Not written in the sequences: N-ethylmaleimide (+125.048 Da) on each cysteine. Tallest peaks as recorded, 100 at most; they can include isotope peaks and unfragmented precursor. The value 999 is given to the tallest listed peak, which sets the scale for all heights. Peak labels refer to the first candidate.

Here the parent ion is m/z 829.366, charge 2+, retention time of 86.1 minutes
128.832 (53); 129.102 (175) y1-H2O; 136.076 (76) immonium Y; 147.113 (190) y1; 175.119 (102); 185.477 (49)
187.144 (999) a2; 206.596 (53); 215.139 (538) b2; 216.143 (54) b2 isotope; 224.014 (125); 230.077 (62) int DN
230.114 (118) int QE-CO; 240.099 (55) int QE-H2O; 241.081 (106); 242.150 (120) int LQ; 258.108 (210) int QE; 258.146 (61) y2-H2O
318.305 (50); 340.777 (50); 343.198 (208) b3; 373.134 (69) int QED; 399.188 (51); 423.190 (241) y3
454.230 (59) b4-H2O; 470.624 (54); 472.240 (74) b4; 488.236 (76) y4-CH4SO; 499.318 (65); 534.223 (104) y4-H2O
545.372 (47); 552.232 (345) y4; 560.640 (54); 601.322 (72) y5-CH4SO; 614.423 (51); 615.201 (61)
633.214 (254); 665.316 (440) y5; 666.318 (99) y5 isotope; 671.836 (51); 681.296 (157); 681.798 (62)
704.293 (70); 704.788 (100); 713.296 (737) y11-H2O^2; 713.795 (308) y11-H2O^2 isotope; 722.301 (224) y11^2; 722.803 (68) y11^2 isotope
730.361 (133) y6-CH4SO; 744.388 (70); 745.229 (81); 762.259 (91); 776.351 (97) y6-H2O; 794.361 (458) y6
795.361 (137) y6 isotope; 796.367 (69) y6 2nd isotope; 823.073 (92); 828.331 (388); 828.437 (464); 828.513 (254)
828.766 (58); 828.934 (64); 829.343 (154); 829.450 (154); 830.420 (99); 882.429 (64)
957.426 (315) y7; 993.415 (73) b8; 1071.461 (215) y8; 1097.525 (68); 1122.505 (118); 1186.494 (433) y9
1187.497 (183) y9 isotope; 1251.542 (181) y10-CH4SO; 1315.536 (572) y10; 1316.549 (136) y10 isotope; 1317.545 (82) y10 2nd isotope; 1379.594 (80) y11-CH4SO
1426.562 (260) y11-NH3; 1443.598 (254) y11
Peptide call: TLQEDNYELEM(ox)EK
Probability: 99%
Other candidates: none
Modified residues: oxidation on M11 | Formula: C69H108N16O29S | Calculated monoisotopic mass: 1656.7189 Da | Share of listed intensity explained: 71% | Backbone bonds with an ion: 10 of 12 | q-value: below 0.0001 | Observed mass: 1656.717 Da

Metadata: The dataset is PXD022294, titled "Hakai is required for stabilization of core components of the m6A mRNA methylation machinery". Derived from Drosophila melanogaster. Conditions of this sample: strain: S2R+; material: cells; genotype: control knockdown (lacZ dsRNA). Digest: trypsin. Acquisition: HCD on Q Exactive Plus.